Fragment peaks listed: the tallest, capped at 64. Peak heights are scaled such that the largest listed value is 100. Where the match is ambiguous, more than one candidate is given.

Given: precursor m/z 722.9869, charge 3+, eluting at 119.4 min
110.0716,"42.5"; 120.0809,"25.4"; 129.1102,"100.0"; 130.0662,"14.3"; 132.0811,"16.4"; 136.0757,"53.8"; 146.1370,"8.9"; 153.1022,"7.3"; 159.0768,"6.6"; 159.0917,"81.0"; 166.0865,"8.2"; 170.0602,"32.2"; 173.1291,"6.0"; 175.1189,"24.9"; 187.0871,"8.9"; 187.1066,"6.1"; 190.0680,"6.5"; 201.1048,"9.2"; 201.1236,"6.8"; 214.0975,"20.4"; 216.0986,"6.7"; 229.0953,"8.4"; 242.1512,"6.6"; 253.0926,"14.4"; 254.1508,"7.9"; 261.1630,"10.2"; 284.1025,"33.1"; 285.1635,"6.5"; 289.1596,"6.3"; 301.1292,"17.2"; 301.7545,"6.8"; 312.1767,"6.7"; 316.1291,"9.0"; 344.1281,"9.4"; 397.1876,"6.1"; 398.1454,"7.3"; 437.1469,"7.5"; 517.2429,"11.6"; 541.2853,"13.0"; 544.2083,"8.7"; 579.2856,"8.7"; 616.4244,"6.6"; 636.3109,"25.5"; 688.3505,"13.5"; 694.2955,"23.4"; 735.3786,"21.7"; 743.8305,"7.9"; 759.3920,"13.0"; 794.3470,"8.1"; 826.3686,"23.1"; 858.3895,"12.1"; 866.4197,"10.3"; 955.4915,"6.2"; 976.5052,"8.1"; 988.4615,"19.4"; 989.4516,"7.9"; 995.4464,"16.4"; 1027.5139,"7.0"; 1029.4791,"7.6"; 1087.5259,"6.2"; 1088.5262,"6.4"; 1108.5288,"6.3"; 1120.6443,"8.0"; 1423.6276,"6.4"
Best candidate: WNNTPMDEALHFGHHDVF [0.90]
Calculated monoisotopic mass: 2165.9378 Da
Share of listed intensity explained: 32%
Protein match: Glutaminase kidney isoform, mitochondrial (GLS, O94925)
Neutral mass: 2165.939 Da
Explained peaks:
110.0716,"42.5" (immonium H); 120.0809,"25.4" (immonium F); 129.1102,"100.0" (?); 130.0662,"14.3" (?); 132.0811,"16.4" (?); 136.0757,"53.8" (?); 146.1370,"8.9" (?); 153.1022,"7.3" (?); 159.0768,"6.6" (?); 159.0917,"81.0" (immonium W); 166.0865,"8.2" (y1); 170.0602,"32.2" (?); 173.1291,"6.0" (?); 175.1189,"24.9" (?); 187.0871,"8.9" (?); 187.1066,"6.1" (?); 190.0680,"6.5" (?); 201.1048,"9.2" (?); 201.1236,"6.8" (?); 214.0975,"20.4" (?); 216.0986,"6.7" (?); 229.0953,"8.4" (?); 242.1512,"6.6" (?); 253.0926,"14.4" (?); 254.1508,"7.9" (?); 261.1630,"10.2" (?); 284.1025,"33.1" (b2-NH3); 285.1635,"6.5" (?); 289.1596,"6.3" (?); 301.1292,"17.2" (b2); 301.7545,"6.8" (?); 312.1767,"6.7" (?); 316.1291,"9.0" (?); 344.1281,"9.4" (PMD internal); 397.1876,"6.1" (?); 398.1454,"7.3" (b3-NH3); 437.1469,"7.5" (?); 517.2429,"11.6" (y4); 541.2853,"13.0" (?); 544.2083,"8.7" (PMDEA internal); 579.2856,"8.7" (?); 616.4244,"6.6" (?); 636.3109,"25.5" (?); 688.3505,"13.5" (?); 694.2955,"23.4" (?); 735.3786,"21.7" (?); 743.8305,"7.9" (?); 759.3920,"13.0" (?); 794.3470,"8.1" (?); 826.3686,"23.1" (y14(2+)); 858.3895,"12.1" (y7); 866.4197,"10.3" (?); 955.4915,"6.2" (?); 976.5052,"8.1" (?); 988.4615,"19.4" (?); 989.4516,"7.9" (?); 995.4464,"16.4" (y8); 1027.5139,"7.0" (?); 1029.4791,"7.6" (?); 1087.5259,"6.2" (?); 1088.5262,"6.4" (?); 1108.5288,"6.3" (y9); 1120.6443,"8.0" (?); 1423.6276,"6.4" (y12)

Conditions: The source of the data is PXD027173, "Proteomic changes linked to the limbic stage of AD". The sample under study is from Homo sapiens. The digesting enzyme was trypsin. The instrument in this experiment was Q Exactive HF; ions were fragmented by HCD.